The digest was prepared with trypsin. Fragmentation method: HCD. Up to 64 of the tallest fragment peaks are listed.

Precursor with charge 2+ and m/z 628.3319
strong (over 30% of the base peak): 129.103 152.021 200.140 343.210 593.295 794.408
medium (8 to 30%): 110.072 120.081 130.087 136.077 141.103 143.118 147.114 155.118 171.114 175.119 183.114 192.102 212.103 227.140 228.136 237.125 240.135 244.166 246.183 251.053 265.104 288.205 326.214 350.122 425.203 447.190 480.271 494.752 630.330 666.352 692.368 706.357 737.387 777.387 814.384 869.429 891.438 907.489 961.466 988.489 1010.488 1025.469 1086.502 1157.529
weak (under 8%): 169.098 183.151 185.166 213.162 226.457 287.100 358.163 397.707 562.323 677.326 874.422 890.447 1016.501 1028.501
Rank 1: KVEEVFYDVK, fairly high, 90%
Elemental formula: C59H90N12O18 | Precursor mass error: -0.3 ppm | Explained intensity: 14% | Bonds covered: 3 of 9 | Measured neutral mass: 1254.649 Da | Residues the ladder does not order: K1-V2, E3-D8
Marked peaks:
* 120.08 = F immonium
* 129.10 = y1-H2O
* 130.09 = y1-NH3
* 136.08 = Y immonium
* 147.11 = y1
* 246.18 = y2
* 1010.49 = b8
* 1028.50 = y8